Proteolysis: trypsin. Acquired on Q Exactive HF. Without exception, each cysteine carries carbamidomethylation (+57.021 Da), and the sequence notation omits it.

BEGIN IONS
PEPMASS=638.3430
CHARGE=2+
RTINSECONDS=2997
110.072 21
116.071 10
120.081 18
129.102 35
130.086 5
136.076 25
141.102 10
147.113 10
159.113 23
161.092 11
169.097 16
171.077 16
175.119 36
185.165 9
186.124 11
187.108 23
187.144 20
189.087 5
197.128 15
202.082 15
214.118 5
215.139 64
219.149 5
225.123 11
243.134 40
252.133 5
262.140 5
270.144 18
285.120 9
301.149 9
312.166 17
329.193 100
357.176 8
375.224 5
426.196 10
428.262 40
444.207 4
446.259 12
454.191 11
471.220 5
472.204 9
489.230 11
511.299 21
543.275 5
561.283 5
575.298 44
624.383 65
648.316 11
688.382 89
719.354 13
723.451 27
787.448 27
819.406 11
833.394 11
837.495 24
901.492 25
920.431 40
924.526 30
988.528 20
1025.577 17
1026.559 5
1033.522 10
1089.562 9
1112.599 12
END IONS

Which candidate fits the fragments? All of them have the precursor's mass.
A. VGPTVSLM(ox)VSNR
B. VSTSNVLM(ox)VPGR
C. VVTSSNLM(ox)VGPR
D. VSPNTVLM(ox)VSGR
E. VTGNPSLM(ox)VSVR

The answer is VSTSNVLM(ox)VPGR, option B. How many b and y ions does each candidate match? 1 for A, 11 for B, 5 for C, 3 for D and 1 for E.

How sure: confident, 99%
Fragment matches: y1+ +R 175.119, y3+ +PG 329.193, y4+ +V 428.262, y5+ +M(ox) 575.298, y6+ +L 688.382, y7+ +V 787.448, y8+ +N 901.492, y9+ +S 988.528, y10+ +T 1089.562, b2+ +VS 187.108, b5+ +TSN 489.230, y3-NH3+ 312.166, y5-CH4SO+ 511.299, y6-CH4SO+ 624.383, y7-CH4SO+ 723.451, y8-CH4SO+ 837.495, y9-CH4SO+ 924.526, y10-CH4SO+ 1025.577, y11-CH4SO+ 1112.599, b2-H2O+ 169.097, b3-H2O+ 270.144, b4-H2O+ 357.176, b5-H2O+ 471.220, b5-NH3+ 472.204, a2+ 159.113, internal ST-CO 161.092, internal ST-H2O 171.077, internal NV-CO 186.124, internal ST 189.087, internal VP 197.128, internal SN 202.082, internal NV 214.118, internal SNV 301.149